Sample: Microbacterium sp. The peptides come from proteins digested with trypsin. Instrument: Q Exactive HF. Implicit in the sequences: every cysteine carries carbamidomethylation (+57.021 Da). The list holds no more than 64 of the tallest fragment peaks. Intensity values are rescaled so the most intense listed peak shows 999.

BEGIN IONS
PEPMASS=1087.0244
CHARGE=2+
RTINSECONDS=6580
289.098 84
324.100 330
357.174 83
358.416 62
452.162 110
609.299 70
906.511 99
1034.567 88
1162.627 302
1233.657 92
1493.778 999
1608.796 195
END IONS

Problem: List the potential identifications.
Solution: YCQLDPYAGAQLALAEAYR
Certainty: firm
Alternatives: none

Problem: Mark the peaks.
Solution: 289.098 internal-CQ; 324.100 b2; 452.162 b3; 609.299 y5; 906.511 y8; 1034.567 y9; 1162.627 y11; 1233.657 y12; 1493.778 y14; 1608.796 y15

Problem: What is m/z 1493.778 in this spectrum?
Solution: The identity of the m/z 1493.778 peak is y14: the last 14 residues (PYAGAQLALAEAYR), charge 1+.

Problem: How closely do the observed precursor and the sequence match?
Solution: We calculate m/z 1087.0228, so the error is +1.5 ppm.

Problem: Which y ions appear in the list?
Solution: y5, y8, y9, y11, y12, y14 and y15.

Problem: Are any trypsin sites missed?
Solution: No.